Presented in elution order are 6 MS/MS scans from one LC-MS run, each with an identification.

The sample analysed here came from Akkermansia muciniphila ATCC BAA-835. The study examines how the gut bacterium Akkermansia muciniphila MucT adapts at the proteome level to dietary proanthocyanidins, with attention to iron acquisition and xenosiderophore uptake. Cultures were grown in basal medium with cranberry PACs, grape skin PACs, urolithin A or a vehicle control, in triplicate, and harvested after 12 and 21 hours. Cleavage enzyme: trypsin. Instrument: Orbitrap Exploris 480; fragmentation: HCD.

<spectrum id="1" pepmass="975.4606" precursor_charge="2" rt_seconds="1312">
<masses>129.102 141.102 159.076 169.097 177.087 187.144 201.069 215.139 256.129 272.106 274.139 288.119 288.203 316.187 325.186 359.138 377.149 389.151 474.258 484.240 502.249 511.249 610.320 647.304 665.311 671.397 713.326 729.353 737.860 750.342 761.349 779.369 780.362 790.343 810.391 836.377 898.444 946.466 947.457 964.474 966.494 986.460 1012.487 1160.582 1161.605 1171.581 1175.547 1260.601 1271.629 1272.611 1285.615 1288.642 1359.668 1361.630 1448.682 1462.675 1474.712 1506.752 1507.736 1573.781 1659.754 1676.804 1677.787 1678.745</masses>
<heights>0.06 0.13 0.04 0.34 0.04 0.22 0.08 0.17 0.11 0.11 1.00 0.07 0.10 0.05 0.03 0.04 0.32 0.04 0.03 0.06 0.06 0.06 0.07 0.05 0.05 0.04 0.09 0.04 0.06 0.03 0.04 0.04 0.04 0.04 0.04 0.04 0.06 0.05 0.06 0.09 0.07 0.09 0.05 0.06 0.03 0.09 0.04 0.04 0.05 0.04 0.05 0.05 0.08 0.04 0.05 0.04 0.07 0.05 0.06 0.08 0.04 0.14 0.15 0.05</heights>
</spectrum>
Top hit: TLTGEYNGKPVQGEVCPAS (prob. 0.90)
Mass error: -6.9 ppm | Backbone bonds with an ion: 13 of 18
Assigned peaks: y2 at 177.09, y3 at 274.14, y4 at 377.15, y8 at 790.34, y10 at 986.46, y12 at 1171.58, y13 at 1285.62, y14 at 1448.68, b2 at 215.14, b3 at 316.19, b5 at 502.25, b6 at 665.31, b8 at 836.38, b9 at 964.47, b11 at 1160.58, b12 at 1288.64, b14 at 1474.71, b14^2+ at 737.86, b15 at 1573.78, b16 at 1676.80, y2-H2O at 159.08, y3-H2O at 256.13, y4-H2O at 359.14, y15-H2O^2+ at 780.36, b5-H2O at 484.24, b6-H2O at 647.30, b7-H2O at 761.35, b9-H2O at 946.47, b9-NH3 at 947.46, b12-NH3 at 1271.63, b14-NH3^2+ at 729.35, b16-NH3 at 1659.75, a2 at 187.14, a5 at 474.26, internal PA-CO at 141.10, internal PA at 169.10, internal CP at 201.07, internal CPA at 272.11, internal TGE at 288.12, internal PVQ at 325.19, internal GEVC at 389.15, internal PVQGE at 511.25, internal PVQGEV at 610.32

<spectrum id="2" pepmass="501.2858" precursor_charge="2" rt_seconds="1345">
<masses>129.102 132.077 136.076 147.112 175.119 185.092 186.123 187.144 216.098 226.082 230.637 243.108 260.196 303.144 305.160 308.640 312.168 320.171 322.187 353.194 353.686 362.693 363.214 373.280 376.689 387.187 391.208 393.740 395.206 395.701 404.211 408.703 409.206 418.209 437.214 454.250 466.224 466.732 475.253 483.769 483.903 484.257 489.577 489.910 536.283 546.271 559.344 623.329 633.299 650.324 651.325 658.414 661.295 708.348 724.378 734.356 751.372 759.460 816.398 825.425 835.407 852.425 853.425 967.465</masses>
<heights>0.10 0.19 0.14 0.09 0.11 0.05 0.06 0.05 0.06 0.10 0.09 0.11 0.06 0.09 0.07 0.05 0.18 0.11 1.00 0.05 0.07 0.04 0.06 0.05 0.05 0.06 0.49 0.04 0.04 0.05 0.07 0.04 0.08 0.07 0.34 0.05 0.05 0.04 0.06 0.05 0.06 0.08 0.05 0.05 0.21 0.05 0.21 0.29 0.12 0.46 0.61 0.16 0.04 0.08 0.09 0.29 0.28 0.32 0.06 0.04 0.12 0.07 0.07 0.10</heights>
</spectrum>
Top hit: NQTVADIIK (prob. 0.90)
Mass error: +1.7 ppm | Backbone bonds with an ion: 6 of 8
Assigned peaks: y1 at 147.11, y2 at 260.20, y3 at 373.28, y5 at 559.34, y6 at 658.41, y7 at 759.46, b2 at 243.11, y1-H2O at 129.10, b2-NH3 at 226.08
Likely interfering peptide: YRAPYTTNVDFR [z=3] - y1 at 175.12, b2 at 320.17, y2 at 322.19, b3 at 391.21, y3 at 437.21, y4 at 536.28, y5 at 650.32, b5 at 651.33, y6 at 751.37, y7 at 852.43, b7 at 853.43, b8 at 967.47

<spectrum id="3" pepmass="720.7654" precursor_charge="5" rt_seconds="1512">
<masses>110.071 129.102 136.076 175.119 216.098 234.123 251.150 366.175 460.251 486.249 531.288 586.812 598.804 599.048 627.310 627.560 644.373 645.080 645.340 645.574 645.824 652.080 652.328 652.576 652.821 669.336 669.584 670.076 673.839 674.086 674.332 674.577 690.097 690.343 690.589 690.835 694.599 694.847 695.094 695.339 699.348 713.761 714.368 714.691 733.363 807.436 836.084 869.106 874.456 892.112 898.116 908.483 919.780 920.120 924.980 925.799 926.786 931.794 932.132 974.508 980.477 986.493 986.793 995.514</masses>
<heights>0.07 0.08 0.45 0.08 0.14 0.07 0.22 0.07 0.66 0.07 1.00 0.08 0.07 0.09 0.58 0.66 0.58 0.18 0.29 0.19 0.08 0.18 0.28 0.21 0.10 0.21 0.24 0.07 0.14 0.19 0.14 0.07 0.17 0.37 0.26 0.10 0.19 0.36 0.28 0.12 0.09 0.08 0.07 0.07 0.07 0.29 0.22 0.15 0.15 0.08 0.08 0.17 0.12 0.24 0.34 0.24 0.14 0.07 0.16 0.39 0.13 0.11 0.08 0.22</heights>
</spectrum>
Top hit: LHDKGSIGIGGHINPVDRQSGHDDVSTYLAGVER (prob. 0.90)
Mass error: +0.8 ppm | Backbone bonds with an ion: 11 of 33
Assigned peaks: y1 at 175.12, y4 at 460.25, y5 at 531.29, y6 at 644.37, y7 at 807.44, y8 at 908.48, y9 at 995.51, b2 at 251.15, b3 at 366.18, b12^2+ at 586.81, b24^3+ at 836.08, b25^3+ at 869.11, b26^3+ at 898.12, b27^3+ at 931.79, H immonium at 110.07, Y immonium at 136.08, b27^3+ 13C at 932.13

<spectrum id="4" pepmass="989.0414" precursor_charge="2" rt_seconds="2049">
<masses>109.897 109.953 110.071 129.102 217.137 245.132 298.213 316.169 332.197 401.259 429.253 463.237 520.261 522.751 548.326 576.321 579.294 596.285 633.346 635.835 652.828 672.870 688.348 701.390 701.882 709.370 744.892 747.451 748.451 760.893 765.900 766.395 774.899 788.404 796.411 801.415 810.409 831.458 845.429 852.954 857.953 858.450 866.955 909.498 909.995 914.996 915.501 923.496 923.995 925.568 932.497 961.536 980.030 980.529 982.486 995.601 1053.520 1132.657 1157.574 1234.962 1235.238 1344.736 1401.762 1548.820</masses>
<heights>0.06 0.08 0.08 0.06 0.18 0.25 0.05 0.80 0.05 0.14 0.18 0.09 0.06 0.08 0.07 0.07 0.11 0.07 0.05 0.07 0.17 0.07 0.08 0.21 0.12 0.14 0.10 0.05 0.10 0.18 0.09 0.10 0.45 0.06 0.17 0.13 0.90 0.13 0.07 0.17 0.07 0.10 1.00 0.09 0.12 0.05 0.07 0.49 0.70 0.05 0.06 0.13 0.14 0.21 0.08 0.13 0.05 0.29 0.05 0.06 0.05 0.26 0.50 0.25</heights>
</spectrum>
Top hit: MLALFGPDHATRTHAIIL (prob. 0.99)
Mass error: +0.8 ppm | Backbone bonds with an ion: 12 of 17
Assigned peaks: y9 at 995.60, y10 at 1132.66, y12 at 1344.74, y12^2+ at 672.87, y13 at 1401.76, y13^2+ at 701.39, y14 at 1548.82, y15^2+ at 831.46, b2 at 245.13, b3 at 316.17, b4 at 429.25, b5 at 576.32, b6 at 633.35, b8 at 845.43, b9 at 982.49, b10 at 1053.52, b14^2+ at 774.90, b15^2+ at 810.41, b16^2+ at 866.96, b17^2+ at 923.50, y14-NH3^2+ at 766.40, b15-H2O^2+ at 801.42, b16-H2O^2+ at 857.95, b16-NH3^2+ at 858.45, a2 at 217.14, a4 at 401.26, a5 at 548.33, p-H2O^2+ at 980.03, p-NH3^2+ at 980.53, internal LAL at 298.21, internal ALF at 332.20, H immonium at 110.07, b17^2+ 13C at 924.00

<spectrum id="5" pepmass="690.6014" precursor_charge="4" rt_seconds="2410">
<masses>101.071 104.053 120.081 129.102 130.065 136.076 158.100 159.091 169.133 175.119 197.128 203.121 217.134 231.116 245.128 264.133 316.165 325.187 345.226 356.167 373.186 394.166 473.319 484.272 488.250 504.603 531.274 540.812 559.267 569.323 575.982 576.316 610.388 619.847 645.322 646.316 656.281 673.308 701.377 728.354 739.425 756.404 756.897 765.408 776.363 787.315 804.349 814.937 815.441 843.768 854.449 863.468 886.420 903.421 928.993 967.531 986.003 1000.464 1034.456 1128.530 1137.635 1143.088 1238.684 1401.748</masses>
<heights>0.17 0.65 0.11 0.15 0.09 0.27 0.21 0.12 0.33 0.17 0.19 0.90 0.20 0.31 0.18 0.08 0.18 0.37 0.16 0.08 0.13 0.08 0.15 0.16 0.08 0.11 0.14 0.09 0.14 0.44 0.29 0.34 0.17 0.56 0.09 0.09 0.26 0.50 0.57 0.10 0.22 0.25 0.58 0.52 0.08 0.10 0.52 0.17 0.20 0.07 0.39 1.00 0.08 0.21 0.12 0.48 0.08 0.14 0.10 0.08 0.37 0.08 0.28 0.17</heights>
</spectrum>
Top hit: MVPFAGWNMPVQYTGILDEHKAVR (prob. 0.99)
Mass error: +1.5 ppm | Backbone bonds with an ion: 17 of 23
Assigned peaks: y1 at 175.12, y3 at 345.23, y4 at 473.32, y6 at 739.43, y7 at 854.45, y8 at 967.53, y8^2+ at 484.27, y9^2+ at 540.81, y10 at 1137.64, y10^2+ at 569.32, y11 at 1238.68, y11^2+ at 619.85, y12 at 1401.75, y12^2+ at 701.38, y13^2+ at 765.41, y14^2+ at 814.94, y15^2+ at 863.47, y15^3+ at 575.98, y16^2+ at 928.99, y17^2+ at 986.00, y20^2+ at 1143.09, y22^3+ at 843.77, b2 at 231.12, b8 at 903.42, b9 at 1034.46, y13-H2O^2+ at 756.40, y13-NH3^2+ at 756.90, a2 at 203.12, internal VP-CO at 169.13, internal VP at 197.13, internal PF-CO at 217.13, internal PF at 245.13, internal PFA at 316.17, internal PVQ at 325.19, internal PFAG at 373.19, internal PVQY at 488.25, internal PFAGW at 559.27, internal PVQYTG at 646.32, internal PFAGWN at 673.31, Q immonium at 101.07, M immonium at 104.05, F immonium at 120.08, Y immonium at 136.08, W immonium at 159.09, y15^3+ 13C at 576.32, y14^2+ 13C at 815.44

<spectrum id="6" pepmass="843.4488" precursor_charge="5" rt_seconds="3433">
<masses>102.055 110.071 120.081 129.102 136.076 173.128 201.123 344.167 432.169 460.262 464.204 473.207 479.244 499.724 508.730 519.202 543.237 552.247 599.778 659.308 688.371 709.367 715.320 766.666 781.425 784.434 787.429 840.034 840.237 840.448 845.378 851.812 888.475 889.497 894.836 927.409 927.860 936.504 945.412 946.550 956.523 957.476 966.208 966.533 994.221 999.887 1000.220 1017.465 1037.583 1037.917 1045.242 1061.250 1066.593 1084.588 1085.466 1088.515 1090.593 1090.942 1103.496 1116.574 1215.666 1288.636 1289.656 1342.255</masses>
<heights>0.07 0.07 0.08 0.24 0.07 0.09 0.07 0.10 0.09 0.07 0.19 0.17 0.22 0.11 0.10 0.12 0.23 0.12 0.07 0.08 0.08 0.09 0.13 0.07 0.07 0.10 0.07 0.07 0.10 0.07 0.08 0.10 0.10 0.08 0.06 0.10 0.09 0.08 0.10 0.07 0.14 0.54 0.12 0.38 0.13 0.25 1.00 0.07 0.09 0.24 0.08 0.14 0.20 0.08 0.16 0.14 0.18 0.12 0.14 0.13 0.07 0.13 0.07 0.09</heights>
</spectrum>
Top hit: YMHSPVETASLTDVENTIKLLLELVKSLMPGDSFGHKL (prob. 0.90)
Mass error: +5.4 ppm | Backbone bonds with an ion: 16 of 37
Assigned peaks: y5^3+ at 201.12, y6 at 688.37, y9 at 957.48, y9^2+ at 479.24, y10 at 1088.52, y12 at 1288.64, y23^3+ at 851.81, y24^3+ at 894.84, y25^3+ at 927.86, y26^3+ at 966.21, y27^3+ at 999.89, y28^3+ at 1037.58, y29^3+ at 1066.59, b3 at 432.17, b4 at 519.20, b6 at 715.32, b8 at 945.41, b8^2+ at 473.21, b9^2+ at 508.73, b10 at 1103.50, b10^2+ at 552.25, b12^2+ at 659.31, b8-H2O at 927.41, b8-H2O^2+ at 464.20, b9-H2O^2+ at 499.72, b10-H2O at 1085.47, b10-H2O^2+ at 543.24, b11-H2O^2+ at 599.78, p-NH3^5+ at 840.03, internal KSLM at 460.26, E immonium at 102.06, H immonium at 110.07, F immonium at 120.08, Y immonium at 136.08, p-NH3^5+ 13C at 840.24, y28^3+ 13C at 1037.92